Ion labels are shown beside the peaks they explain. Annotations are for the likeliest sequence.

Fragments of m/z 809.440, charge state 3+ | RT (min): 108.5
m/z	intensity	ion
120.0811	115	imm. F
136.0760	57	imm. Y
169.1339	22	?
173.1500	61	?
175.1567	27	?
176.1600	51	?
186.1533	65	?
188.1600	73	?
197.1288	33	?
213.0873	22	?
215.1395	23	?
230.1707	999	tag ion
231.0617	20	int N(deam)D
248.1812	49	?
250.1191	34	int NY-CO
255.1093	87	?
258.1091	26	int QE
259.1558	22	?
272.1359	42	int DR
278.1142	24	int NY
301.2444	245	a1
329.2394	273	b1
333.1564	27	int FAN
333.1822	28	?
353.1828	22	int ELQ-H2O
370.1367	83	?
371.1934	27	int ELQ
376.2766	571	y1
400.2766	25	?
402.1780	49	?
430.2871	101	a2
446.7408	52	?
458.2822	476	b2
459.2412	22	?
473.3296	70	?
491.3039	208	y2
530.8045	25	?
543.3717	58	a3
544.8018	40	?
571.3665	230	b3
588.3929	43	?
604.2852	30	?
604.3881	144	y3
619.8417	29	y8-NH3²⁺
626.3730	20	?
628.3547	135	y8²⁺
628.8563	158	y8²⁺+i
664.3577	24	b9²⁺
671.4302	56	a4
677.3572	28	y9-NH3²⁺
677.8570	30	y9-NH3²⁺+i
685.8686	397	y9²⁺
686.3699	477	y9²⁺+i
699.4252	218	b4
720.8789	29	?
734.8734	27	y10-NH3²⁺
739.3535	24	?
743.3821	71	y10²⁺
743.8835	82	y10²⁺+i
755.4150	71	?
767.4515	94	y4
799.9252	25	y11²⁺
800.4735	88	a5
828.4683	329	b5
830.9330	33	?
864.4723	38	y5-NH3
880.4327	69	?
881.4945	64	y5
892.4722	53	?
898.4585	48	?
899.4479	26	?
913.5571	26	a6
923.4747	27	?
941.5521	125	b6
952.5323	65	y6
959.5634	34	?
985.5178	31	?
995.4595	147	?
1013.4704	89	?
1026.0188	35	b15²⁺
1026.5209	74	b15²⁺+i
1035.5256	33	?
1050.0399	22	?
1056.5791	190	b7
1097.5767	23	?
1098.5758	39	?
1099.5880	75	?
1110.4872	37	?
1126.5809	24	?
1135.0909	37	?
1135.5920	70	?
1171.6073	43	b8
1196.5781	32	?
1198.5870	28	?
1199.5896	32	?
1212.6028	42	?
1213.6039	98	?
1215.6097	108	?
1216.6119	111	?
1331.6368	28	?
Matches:
#1 (tmt)-VELQELN(deam)DRFANYIDK(tmt) [0.99]
Modified residues: a TMT 6/10/11-plex tag on the N-terminus, deamidation on N7 and a TMT 6/10/11-plex tag on K16
Chemical formula: C103[13C]8H174N24[15N]2O34
Share of listed intensity explained: 72%
Cleavages seen: 15 of 15
Species: Mus musculus
Precursor neutral mass: 2425.298 Da

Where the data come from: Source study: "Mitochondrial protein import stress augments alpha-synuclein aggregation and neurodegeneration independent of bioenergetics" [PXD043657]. The biological source of the sample is Mus musculus. enzyme=trypsin. Spectrometer: Orbitrap Fusion Lumos.